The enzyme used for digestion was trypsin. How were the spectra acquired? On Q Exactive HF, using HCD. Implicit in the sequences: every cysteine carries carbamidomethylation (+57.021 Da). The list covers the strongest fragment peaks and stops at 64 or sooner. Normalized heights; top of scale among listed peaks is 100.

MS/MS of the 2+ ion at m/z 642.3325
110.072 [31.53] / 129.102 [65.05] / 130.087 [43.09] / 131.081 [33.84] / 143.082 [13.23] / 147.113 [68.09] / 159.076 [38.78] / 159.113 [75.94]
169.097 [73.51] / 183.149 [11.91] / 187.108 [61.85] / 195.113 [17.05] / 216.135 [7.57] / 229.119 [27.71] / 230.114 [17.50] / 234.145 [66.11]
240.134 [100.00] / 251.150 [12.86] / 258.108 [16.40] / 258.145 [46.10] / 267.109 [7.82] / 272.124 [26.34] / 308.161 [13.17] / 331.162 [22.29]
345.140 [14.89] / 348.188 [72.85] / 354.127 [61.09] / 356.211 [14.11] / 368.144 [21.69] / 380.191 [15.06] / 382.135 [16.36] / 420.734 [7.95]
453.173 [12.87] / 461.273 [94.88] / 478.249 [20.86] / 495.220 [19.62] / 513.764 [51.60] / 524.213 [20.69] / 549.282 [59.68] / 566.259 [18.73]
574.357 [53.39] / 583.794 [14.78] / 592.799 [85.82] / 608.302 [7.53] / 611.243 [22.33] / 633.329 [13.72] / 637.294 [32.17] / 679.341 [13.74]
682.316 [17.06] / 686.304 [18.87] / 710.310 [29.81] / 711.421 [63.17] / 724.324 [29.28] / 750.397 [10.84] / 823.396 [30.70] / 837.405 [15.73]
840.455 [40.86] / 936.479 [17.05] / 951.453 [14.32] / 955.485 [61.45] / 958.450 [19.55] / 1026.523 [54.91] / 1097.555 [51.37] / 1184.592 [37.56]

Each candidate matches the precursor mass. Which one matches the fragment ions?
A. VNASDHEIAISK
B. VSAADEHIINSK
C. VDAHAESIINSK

Candidate B: VSAADEHIINSK. Series b and y, matched ions: 4 for A, 22 for B and 10 for C.

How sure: 99%
Ions assigned: 110.072 is immonium H | 129.102 is y1-H2O | 130.087 is y1-NH3 | 131.081 is int(SA-CO) | 143.082 is int(AA) | 147.113 is y1 | 159.076 is int(SA) | 159.113 is a2 | 169.097 is b2-H2O | 187.108 is b2 | 216.135 is y2-H2O | 230.114 is int(SAA) | 234.145 is y2 | 240.134 is b3-H2O | 251.150 is int(HI) | 258.108 is int(AAD) | 258.145 is b3 | 267.109 is int(EH) | 331.162 is y3-NH3 | 345.140 is int(SAAD) | 348.188 is y3 | 356.211 is y6++ | 380.191 is int(EHI) | 382.135 is int(DEH) | 420.734 is y7++ | 453.173 is int(ADEH) | 461.273 is y4 | 478.249 is y8++ | 495.220 is int(DEHI) | 513.764 is y9++ | 549.282 is y10++ | 574.357 is y5 | 583.794 is y11-H2O++ | 592.799 is y11++ | 633.329 is precursor-H2O++ | 682.316 is a7 | 710.310 is b7 | 711.421 is y6 | 823.396 is b8 | 840.455 is y7 | 936.479 is b9 | 955.485 is y8 | 1026.523 is y9 | 1097.555 is y10 | 1184.592 is y11